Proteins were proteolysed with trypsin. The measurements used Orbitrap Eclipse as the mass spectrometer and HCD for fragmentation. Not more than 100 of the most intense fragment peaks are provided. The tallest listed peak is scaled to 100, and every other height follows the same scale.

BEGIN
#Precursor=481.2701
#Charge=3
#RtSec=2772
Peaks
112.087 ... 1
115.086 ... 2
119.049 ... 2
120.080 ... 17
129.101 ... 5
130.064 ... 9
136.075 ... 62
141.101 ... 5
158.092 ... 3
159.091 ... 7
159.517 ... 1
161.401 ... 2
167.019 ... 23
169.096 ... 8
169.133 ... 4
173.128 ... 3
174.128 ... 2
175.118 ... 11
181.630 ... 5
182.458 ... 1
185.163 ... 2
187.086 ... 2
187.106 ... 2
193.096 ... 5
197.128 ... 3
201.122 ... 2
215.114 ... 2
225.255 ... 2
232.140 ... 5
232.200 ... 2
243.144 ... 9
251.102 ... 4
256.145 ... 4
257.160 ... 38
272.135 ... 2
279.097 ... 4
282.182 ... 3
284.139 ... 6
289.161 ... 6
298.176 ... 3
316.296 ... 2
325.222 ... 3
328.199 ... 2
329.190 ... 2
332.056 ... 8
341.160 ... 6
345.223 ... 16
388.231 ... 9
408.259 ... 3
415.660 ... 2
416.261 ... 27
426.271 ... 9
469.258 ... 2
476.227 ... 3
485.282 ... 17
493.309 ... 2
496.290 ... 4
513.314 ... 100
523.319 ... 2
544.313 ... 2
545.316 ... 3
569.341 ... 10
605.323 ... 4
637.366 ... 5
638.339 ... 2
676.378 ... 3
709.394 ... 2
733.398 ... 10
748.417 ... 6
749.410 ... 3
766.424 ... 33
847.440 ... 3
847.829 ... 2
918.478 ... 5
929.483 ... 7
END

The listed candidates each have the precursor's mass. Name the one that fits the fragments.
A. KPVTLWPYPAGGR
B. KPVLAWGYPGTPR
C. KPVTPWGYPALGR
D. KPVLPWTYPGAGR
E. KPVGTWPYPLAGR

Option: C; peptide: KPVTPWGYPALGR. How many b and y ions does each candidate match? 5 for A, 2 for B, 14 for C, 3 for D and 9 for E.

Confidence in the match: 0.99
Annotation: {"y5": 513.314, "imm. Y": 136.075, "y5++": 257.160, "b7": 766.424, "y4": 416.261, "y3": 345.223, "y1": 175.118, "y7": 733.398, "b4": 426.271, "PA internal": 169.096, "b8": 929.483, "imm. W": 159.091, "PWG internal": 341.160, "b7-H2O": 748.417, "PW internal": 284.139, "PA-CO internal": 141.101, "y2": 232.140, "y5-NH3": 496.290, "PV-CO internal": 169.133, "PW-CO internal": 256.145, "PAL internal": 282.182, "b4-H2O": 408.259, "PVT internal": 298.176, "VT-CO internal": 173.128, "y1-NH3": 158.092, "y6": 676.378, "PV internal": 197.128, "b3": 325.222, "y2-NH3": 215.114, "b5": 523.319, "b6": 709.394, "y3-NH3": 328.199, "VT internal": 201.122, "imm. R-NH3": 112.087}